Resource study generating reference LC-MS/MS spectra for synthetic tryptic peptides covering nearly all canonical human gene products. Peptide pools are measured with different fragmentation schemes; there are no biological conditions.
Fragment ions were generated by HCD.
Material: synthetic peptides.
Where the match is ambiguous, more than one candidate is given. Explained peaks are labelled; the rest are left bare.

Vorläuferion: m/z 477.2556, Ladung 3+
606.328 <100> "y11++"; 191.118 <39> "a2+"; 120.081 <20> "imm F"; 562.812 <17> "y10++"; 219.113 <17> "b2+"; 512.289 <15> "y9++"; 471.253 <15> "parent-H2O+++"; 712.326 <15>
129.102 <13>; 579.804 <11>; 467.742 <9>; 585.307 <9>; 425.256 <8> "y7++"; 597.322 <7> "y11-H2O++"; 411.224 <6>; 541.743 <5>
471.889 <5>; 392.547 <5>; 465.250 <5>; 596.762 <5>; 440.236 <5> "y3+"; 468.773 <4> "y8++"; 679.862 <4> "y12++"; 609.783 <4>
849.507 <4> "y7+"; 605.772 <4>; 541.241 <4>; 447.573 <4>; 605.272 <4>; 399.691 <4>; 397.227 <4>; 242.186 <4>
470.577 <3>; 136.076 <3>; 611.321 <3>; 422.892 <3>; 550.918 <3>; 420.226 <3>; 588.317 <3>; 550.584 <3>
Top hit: AFSTSSPLAKHQR 0.99
Mods: none | Chemical formula: C62H100N20O19 | Calculated monoisotopic mass: 1428.7474 Da | Precursor mass error: -1.7 ppm | Bond coverage: 7 of 12 | Neutral mass: 1428.745 Da | Order not fixed by the main ion series: P7-K10, H11-R13